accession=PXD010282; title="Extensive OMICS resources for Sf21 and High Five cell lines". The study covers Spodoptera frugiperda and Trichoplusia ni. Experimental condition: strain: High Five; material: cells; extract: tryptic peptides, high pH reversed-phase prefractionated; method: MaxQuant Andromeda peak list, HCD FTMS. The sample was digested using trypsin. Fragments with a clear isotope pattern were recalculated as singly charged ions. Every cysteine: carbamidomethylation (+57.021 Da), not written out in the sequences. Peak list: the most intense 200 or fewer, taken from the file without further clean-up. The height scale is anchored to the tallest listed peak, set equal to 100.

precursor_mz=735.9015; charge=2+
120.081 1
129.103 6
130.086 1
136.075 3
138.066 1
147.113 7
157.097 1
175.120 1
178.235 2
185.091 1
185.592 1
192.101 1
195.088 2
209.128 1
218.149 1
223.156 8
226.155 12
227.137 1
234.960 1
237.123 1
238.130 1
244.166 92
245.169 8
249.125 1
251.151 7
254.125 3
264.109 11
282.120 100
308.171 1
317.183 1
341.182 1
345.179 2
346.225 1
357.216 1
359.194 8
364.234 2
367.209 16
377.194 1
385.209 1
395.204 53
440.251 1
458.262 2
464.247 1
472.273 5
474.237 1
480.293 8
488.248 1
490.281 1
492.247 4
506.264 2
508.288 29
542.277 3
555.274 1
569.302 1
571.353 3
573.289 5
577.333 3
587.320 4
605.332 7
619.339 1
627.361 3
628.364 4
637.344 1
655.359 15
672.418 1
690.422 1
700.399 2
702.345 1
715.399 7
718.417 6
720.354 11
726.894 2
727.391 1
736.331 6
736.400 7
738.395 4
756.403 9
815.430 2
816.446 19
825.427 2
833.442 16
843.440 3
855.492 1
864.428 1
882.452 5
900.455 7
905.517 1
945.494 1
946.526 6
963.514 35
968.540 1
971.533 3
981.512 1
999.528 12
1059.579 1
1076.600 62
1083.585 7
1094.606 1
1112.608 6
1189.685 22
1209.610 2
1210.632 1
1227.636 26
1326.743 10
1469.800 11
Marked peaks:
147.113: y1 +K
244.166: y2 +P
359.194: y3 +D
472.273: y4 +I
628.364: y6 +GV
715.399: y7 +S
816.446: y8 +T
963.514: y9 +F
1076.600: y10 +L
1189.685: y11 +I
1326.743: y12 +H
282.120: b3 +SGH
395.204: b4 +I
508.288: b5 +L
655.359: b6 +F
756.403: b7 +T
843.440: b8 +S
900.455: b9 +G
999.528: b10 +V
1112.608: b11 +I
1227.636: b12 +D
129.103: y1-H2O
130.086: y1-NH3
226.155: y2-H2O
227.137: y2-NH3
341.182: y3-H2O
1059.579: y10-NH3
264.109: b3-H2O
377.194: b4-H2O
490.281: b5-H2O
637.344: b6-H2O
738.395: b7-H2O
825.427: b8-H2O
882.452: b9-H2O
981.512: b10-H2O
1094.606: b11-H2O
254.125: a3
367.209: a4
480.293: a5
627.361: a6
971.533: a10
726.894: precursor-H2O 2+
157.097: GV internal
195.088: GH internal
223.156: HI-CO internal
249.125: FT internal
251.151: HI internal
308.171: GHI internal
345.179: TSGV internal
357.216: SGVI internal
364.234: HIL internal
385.209: GVID internal
120.081: imm. F
245.169: y2 iso1
727.391: precursor-H2O 2+ iso1
Sequence: SGHILFTSGVIDPK
Chance of being right: 0.99
Formula: C67H107N17O20; Calculated monoisotopic mass: 1469.7878 Da; Precursor error: +0.4 ppm; Matched intensity: 83%; Bonds covered: 12 of 13; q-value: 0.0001; Measured neutral mass: 1469.788 Da